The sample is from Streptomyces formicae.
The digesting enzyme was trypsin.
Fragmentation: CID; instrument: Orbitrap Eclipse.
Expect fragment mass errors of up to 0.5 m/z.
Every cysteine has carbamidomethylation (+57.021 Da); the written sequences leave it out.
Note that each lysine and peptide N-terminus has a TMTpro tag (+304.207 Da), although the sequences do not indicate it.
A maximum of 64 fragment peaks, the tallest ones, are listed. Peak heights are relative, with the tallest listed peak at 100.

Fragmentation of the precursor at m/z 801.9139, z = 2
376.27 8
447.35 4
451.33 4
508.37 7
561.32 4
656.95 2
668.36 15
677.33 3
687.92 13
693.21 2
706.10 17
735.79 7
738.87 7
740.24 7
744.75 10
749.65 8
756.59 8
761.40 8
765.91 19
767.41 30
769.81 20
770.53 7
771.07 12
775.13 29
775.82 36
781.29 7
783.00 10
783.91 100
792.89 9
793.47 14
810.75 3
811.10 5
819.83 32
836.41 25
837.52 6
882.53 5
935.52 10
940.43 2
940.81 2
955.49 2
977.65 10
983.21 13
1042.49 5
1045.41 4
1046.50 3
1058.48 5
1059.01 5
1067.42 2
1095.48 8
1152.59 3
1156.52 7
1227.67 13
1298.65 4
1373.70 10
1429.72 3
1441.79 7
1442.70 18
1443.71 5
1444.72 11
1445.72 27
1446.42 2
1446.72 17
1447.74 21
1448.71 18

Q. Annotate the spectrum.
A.
* 767.41 = y(4)+
* 836.41 = b(5)+
* 668.36 = y(3)+
* 1227.67 = y(8)+
* 935.52 = b(6)+
* 792.89 = precursor-H2O++
* 376.27 = b(1)+
* 1095.48 = b(7)+
* 1156.52 = y(7)+
* 508.37 = y(2)+
* 837.52 = b(5)+ iso1
* 1042.49 = y(6)+
* 882.53 = y(5)+
* 561.32 = b(3)+
* 451.33 = y(1)+
* 447.35 = b(2)+
* 1152.59 = b(8)+

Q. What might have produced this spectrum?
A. AANCDVCGK, 0.99

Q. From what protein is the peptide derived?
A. Large ribosomal subunit protein bL28 (rpmB, A0A291QH45), residues 2 to 10.